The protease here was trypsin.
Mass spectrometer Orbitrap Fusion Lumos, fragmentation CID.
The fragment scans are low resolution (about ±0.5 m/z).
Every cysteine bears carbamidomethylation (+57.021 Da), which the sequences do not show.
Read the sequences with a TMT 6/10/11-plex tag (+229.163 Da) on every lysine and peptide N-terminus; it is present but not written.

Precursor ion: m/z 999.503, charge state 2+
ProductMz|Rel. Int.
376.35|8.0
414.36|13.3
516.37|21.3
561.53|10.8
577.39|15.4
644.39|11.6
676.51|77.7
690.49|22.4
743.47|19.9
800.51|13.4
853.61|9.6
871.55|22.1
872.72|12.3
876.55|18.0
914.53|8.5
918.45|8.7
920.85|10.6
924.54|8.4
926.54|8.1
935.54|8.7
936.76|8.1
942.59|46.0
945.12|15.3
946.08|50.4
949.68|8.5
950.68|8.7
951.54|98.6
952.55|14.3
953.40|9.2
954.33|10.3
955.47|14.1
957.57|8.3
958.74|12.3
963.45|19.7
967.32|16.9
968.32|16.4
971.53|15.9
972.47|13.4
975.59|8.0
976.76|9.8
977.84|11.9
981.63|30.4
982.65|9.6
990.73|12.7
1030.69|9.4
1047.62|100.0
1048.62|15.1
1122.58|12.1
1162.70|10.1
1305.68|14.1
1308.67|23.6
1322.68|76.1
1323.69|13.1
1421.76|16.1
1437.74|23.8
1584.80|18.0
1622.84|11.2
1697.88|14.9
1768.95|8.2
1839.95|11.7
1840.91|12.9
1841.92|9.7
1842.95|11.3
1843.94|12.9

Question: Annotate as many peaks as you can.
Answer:
376.35  y1
414.36  b2
561.53  b3
577.39  y3
676.51  b4
690.49  y4
876.55  y6
951.54  b6
952.55  b6 iso1
1047.62  y8
1048.62  y8 iso1
1122.58  b8
1162.70  y9
1305.68  y10-NH3
1308.67  b10
1322.68  y10
1323.69  y10 iso1
1421.76  b11
1437.74  y11
1584.80  y12
1622.84  b13
1697.88  y13

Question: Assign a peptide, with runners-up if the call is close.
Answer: ALFDCDGNGELSNK
ID confidence: confident

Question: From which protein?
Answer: Calcium uptake protein 1, mitochondrial (Micu1, Q8VCX5), residues 420 to 433.

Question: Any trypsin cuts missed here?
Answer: There are none.